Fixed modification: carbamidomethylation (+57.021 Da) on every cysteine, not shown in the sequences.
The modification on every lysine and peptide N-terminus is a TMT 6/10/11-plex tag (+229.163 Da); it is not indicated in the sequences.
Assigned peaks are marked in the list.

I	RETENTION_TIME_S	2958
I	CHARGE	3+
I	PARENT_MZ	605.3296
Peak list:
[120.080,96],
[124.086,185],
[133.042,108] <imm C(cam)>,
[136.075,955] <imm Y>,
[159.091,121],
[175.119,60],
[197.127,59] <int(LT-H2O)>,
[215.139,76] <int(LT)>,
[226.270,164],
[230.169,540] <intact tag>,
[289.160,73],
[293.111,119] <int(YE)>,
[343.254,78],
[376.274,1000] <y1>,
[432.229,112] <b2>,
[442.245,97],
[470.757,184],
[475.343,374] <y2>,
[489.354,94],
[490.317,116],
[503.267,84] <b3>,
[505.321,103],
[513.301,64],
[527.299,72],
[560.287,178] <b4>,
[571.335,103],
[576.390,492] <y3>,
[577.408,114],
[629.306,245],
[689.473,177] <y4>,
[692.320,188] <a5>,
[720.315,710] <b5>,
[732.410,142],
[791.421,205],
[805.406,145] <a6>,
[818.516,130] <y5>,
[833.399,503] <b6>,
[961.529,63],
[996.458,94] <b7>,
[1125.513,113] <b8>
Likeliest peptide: SDAGCLYELTVK
Reliability: 0.99
Molecular formula: C74[13C]8H134N16[15N]2O25S
Matched intensity: 72%
Bonds covered: 10 of 11
Protein: F-box only protein 2 (FBXO2, Q9UK22)
Location: 211-222
Organism: Homo sapiens
Neutral mass: 1812.967 Da
Stretches of unproven order: S1-D2

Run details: The specimen is from Homo sapiens. The enzyme used for digestion was trypsin. Run on Orbitrap Fusion, fragmented with HCD.